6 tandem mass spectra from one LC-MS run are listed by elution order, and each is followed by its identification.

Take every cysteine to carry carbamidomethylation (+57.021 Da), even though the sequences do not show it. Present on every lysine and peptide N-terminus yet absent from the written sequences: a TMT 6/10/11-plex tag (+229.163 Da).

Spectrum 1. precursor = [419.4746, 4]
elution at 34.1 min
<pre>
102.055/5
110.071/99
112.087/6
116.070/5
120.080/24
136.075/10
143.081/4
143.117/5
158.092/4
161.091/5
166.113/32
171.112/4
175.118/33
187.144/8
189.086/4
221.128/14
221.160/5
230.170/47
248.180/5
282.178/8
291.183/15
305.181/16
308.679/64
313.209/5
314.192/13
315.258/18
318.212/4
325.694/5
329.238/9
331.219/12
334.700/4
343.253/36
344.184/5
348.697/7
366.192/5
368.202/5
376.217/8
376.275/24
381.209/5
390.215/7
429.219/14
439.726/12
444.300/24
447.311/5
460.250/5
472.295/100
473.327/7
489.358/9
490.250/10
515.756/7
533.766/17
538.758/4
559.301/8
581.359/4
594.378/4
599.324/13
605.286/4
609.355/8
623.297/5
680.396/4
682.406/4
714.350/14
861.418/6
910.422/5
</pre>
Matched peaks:
- 175.118: y(1)
- 331.219: y(2)
- 166.113: y(2)^2
- 308.679: y(5)^2
- 366.192: y(6)^2
- 439.726: y(7)^2
- 490.250: y(8)^2
- 533.766: y(9)^2
- 343.253: b(1)
- 472.295: b(2)
- 609.355: b(3)
- 305.181: b(3)^2
- 348.697: b(4)^2
- 158.092: y(1)-NH3
- 313.209: y(2)-H2O
- 314.192: y(2)-NH3
- 429.219: y(3)-NH3
- 599.324: y(5)-NH3
- 714.350: y(6)-NH3
- 861.418: y(7)-NH3
- 390.215: b(5)-H2O^2
- 315.258: a(1)
- 444.300: a(2)
- 581.359: a(3)
- 143.117: int(GL-CO)
- 161.091: int(ST-CO)
- 171.112: int(GL)
- 189.086: int(ST)
- 102.055: immonium E
- 110.071: immonium H
- 112.087: immonium R-NH3
- 120.080: immonium F
- 230.170: cleaved tag
Call: IEHSTFDGLDRR (near certain)
Mods: only the fixed ones; Chemical formula: C69[13C]4H116N21[15N]O23; Error: +0.3 ppm; Backbone bonds with an ion: 9 of 11; Organism: Felis catus; Order not shown by the fragments: G8-D10

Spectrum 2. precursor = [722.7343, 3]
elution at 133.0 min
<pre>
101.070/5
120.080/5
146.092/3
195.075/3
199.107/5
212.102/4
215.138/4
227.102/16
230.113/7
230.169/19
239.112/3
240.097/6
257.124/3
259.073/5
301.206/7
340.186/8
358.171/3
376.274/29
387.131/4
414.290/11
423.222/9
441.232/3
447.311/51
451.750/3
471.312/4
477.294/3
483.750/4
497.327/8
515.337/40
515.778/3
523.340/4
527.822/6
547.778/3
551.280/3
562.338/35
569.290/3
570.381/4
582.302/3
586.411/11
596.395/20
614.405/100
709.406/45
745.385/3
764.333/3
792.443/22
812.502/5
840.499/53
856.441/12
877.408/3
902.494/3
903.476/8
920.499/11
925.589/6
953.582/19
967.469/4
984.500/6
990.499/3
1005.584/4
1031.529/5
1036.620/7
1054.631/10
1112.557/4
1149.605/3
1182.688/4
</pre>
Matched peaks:
- 376.274: y(1)
- 447.311: y(2)
- 562.338: y(3)
- 709.406: y(4)
- 856.441: y(5)
- 984.500: y(6)
- 1112.557: y(7)
- 301.206: b(1)
- 414.290: b(2)
- 515.337: b(3)
- 614.405: b(4)
- 840.499: b(6)
- 953.582: b(7)
- 1054.631: b(8)
- 1182.688: b(9)
- 792.443: y(5)-CH4SO
- 920.499: y(6)-CH4SO
- 967.469: y(6)-NH3
- 483.750: y(6)-H2O^2
- 547.778: y(7)-H2O^2
- 1149.605: y(8)-CH4SO
- 497.327: b(3)-H2O
- 596.395: b(4)-H2O
- 1036.620: b(8)-H2O
- 586.411: a(4)
- 812.502: a(6)
- 925.589: a(7)
- 199.107: int(PE-CO)
- 212.102: int(TQ-H2O)
- 215.138: int(LT)
- 227.102: int(PE)
- 230.113: int(TQ)
- 257.124: int(QQ)
- 340.186: int(PEL)
- 358.171: int(TQQ)
- 441.232: int(PELT)
- 569.290: int(PELTQ)
- 101.070: immonium Q
- 120.080: immonium F
- 230.169: cleaved tag
Call: ALTVPELTQQM(+15.99)FDAK (near certain)
Mods: oxidation on M11; Chemical formula: C91[13C]8H162N20[15N]2O29S; Error: +0.1 ppm; Backbone bonds with an ion: 13 of 14; Order not shown by the fragments: P5-E6

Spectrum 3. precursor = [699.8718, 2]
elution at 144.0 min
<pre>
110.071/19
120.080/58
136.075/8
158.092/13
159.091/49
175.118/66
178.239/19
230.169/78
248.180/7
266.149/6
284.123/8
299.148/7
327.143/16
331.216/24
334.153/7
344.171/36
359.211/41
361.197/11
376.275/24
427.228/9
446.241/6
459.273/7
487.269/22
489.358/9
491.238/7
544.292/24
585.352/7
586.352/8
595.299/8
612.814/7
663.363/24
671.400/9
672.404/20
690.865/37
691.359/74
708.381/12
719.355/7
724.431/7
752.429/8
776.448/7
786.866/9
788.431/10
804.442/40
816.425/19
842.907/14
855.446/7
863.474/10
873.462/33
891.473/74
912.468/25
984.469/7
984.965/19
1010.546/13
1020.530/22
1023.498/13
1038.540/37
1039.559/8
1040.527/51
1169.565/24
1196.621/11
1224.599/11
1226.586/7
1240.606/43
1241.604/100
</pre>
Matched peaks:
- 175.118: y(1)
- 361.197: y(2)
- 595.299: y(4)
- 708.381: y(5)
- 855.446: y(6)
- 912.468: y(7)
- 1040.527: y(8)
- 359.211: b(1)
- 487.269: b(2)
- 544.292: b(3)
- 691.359: b(4)
- 804.442: b(5)
- 891.473: b(6)
- 1038.540: b(7)
- 158.092: y(1)-NH3
- 344.171: y(2)-NH3
- 491.238: y(3)-NH3
- 1023.498: y(8)-NH3
- 873.462: b(6)-H2O
- 1020.530: b(7)-H2O
- 331.216: a(1)
- 459.273: a(2)
- 663.363: a(4)
- 776.448: a(5)
- 863.474: a(6)
- 1010.546: a(7)
- 690.865: parent-H2O^2
- 334.153: int(FW)
- 446.241: int(QGFL)
- 120.080: immonium F
- 159.091: immonium W
- 230.169: cleaved tag
Call: EQGFLSFWR (near certain)
Mods: only the fixed ones; Chemical formula: C64[13C]4H96N15[15N]O16; Error: -0.3 ppm; Backbone bonds with an ion: 8 of 8; Organism: Felis catus; Order not shown by the fragments: none

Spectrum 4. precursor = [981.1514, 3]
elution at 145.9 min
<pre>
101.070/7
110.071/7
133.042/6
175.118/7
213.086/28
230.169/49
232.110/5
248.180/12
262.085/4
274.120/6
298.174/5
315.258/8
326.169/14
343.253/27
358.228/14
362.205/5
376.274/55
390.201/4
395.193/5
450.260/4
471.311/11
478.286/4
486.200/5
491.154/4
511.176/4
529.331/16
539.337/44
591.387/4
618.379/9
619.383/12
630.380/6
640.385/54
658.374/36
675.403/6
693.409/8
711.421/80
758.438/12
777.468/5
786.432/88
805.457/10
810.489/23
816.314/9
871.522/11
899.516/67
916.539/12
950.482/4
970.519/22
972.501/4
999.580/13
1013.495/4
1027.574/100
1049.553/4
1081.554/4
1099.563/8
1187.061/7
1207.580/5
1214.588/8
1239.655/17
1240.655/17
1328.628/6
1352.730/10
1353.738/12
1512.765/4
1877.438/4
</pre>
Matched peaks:
- 376.274: y(1)
- 539.337: y(2)
- 640.385: y(3)
- 711.421: y(4)
- 810.489: y(5)
- 970.519: y(6)
- 1099.563: y(7)
- 1214.588: y(8)
- 1328.628: y(9)
- 343.253: b(1)
- 529.331: b(2)
- 658.374: b(3)
- 786.432: b(4)
- 899.516: b(5)
- 1027.574: b(6)
- 1239.655: b(8)
- 1352.730: b(9)
- 1512.765: b(10)
- 693.409: y(4)-H2O
- 1081.554: y(7)-H2O
- 315.258: a(1)
- 630.380: a(3)
- 758.438: a(4)
- 871.522: a(5)
- 999.580: a(6)
- 213.086: int(PD)
- 262.085: int(CT)
- 274.120: int(LC)
- 326.169: int(PDL)
- 486.200: int(PDLC)
- 491.154: int(CTND)
- 101.070: immonium Q
- 133.042: immonium C(cam)
- 230.169: cleaved tag
- 1240.655: b(8) iso1
- 1353.738: b(9) iso1
Call: IWEQIQPDLCTNDECVATYK (near certain)
Mods: only the fixed ones; Chemical formula: C123[13C]8H203N29[15N]2O41S2; Error: -2.7 ppm; Backbone bonds with an ion: 18 of 19; Organism: Felis catus; Order not shown by the fragments: P7-D8

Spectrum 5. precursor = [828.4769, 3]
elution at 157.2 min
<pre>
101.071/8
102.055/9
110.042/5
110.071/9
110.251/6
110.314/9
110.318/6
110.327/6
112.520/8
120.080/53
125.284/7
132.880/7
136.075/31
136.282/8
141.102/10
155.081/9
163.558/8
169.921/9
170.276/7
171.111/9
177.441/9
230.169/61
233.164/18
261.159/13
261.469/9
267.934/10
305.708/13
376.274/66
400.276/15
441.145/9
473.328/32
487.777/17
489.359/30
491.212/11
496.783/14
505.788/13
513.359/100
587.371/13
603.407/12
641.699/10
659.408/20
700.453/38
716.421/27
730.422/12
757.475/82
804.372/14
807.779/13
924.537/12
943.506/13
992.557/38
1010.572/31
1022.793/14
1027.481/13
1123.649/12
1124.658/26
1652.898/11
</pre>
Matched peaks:
- 376.274: y(1)
- 489.359: y(2)
- 603.407: y(3)
- 700.453: y(4)
- 757.475: y(5)
- 400.276: b(2)
- 513.359: b(3)
- 1010.572: b(8)
- 1123.649: b(9)
- 992.557: b(8)-H2O
- 155.081: int(GP)
- 171.111: int(GL)
- 233.164: int(IF-CO)
- 261.159: int(IF)
- 491.212: int(FLDD)
- 102.055: immonium E
- 120.080: immonium F
- 230.169: cleaved tag
Call: LGLPPSESIFLDDLGPNLK (near certain)
Mods: only the fixed ones; Chemical formula: C109[13C]8H189N23[15N]2O33; Error: -0.0 ppm; Backbone bonds with an ion: 9 of 18; Organism: Felis catus; Order not shown by the fragments: L1-G2, P4-S8, F10-L14

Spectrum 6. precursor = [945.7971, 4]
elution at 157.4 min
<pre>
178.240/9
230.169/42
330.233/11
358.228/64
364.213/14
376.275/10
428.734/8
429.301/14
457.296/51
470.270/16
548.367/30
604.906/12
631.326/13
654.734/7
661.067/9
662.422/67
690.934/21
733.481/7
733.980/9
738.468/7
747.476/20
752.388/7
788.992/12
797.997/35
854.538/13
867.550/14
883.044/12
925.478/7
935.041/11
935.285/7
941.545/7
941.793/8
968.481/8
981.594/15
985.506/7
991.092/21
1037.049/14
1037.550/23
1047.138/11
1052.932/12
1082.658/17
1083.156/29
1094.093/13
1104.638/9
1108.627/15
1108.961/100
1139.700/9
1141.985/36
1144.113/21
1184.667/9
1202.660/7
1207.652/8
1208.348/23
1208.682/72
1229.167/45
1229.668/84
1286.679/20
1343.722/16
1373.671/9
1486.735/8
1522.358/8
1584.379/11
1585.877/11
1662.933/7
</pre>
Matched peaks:
- 470.270: y(4)
- 364.213: y(6)^2
- 428.734: y(7)^2
- 985.506: y(8)
- 631.326: y(10)^2
- 752.388: y(12)^2
- 1037.049: y(18)^2
- 1144.113: y(20)^2
- 1229.167: y(22)^2
- 1286.679: y(23)^2
- 1108.627: y(28)^3
- 358.228: b(1)
- 457.296: b(2)
- 738.468: b(5)
- 548.367: b(6)^2
- 604.906: b(7)^2
- 662.422: b(8)^2
- 690.934: b(9)^2
- 747.476: b(10)^2
- 797.997: b(11)^2
- 854.538: b(12)^2
- 883.044: b(13)^2
- 1047.138: b(16)^2
- 1082.658: b(17)^2
- 968.481: y(8)-NH3
- 1373.671: y(11)-NH3
- 1486.735: y(12)-NH3
- 788.992: b(11)-H2O^2
- 981.594: b(15)-H2O^2
- 330.233: a(1)
- 429.301: a(2)
- 941.545: parent-NH3^4
- 867.550: int(PALKID)
- 230.169: cleaved tag
- 941.793: parent-NH3^4 iso1
- 1037.550: y(18)^2 iso1
- 1083.156: b(17)^2 iso1
- 1229.668: y(22)^2 iso1
Call: QVPALKIDGITIGQSLAIIEYLEETRPTPR (near certain)
Mods: only the fixed ones; Chemical formula: C165[13C]8H289N41[15N]2O50; Error: -0.3 ppm; Backbone bonds with an ion: 19 of 29; Organism: Felis catus; Order not shown by the fragments: P3-L5, Q14-L16, I19-E20, Y21-L22, T25-R26, P27-R30

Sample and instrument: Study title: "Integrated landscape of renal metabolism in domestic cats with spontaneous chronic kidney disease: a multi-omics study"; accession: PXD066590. organism=Felis catus. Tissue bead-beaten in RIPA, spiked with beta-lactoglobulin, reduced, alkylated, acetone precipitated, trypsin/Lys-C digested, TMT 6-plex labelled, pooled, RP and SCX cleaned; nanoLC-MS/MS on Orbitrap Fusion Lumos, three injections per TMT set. Sample conditions: material: kidney cortex. Enzyme: trypsin. Instrument for these spectra: Orbitrap Fusion Lumos.